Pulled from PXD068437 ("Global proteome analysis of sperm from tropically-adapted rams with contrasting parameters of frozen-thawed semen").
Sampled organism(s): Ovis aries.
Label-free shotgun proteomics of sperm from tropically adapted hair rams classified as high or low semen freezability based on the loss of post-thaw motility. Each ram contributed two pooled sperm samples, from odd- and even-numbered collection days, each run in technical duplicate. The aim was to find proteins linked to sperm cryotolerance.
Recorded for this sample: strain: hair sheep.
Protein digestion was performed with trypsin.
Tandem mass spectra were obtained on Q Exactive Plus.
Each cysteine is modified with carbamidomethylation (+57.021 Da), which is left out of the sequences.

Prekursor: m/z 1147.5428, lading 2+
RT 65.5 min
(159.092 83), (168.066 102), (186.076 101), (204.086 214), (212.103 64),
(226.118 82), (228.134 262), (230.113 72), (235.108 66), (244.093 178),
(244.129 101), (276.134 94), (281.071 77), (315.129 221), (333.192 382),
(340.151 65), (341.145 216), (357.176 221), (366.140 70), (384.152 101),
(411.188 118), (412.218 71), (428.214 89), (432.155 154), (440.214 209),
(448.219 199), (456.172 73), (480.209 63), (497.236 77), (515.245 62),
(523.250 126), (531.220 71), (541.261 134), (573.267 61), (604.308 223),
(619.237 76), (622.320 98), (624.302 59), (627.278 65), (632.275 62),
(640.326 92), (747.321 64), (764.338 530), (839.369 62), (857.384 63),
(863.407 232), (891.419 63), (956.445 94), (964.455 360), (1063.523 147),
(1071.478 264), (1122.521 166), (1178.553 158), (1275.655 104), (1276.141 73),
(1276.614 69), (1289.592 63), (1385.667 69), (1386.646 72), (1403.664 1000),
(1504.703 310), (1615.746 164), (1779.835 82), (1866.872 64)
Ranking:
- LNEASFQTPQDVTVCGVDWK (high)
Molecular formula: C100H152N26O34S; Monoisotopic mass: 2293.0685 Da; Explained intensity: 72%; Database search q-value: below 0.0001; Precursor neutral mass: 2293.071 Da
Fragment annotation: y2 (333.192); y3 (448.219); y5 (604.308); y6 (764.338); y7 (863.407); y8 (964.455); y9 (1063.523); y10 (1178.553); y12 (1403.664); y13 (1504.703); y15 (1779.835); y16 (1866.872); b2 (228.134); b3 (357.176); b4 (428.214); b5 (515.245); b8 (891.419); y11-NH3 (1289.592); y12-NH3 (1386.646); y14-NH3 (1615.746); b3-NH3 (340.151); b4-NH3 (411.188); b5-H2O (497.236); int QT-H2O (212.103); int PQ (226.118); int QT (230.113); int SF (235.108); int NE (244.093); int FQ (276.134); int NEA (315.129); int PQD (341.145); int CGVD (432.155); int PQDV (440.214); int PQDVT (541.261); int PQDVTV (640.326); imm W (159.092)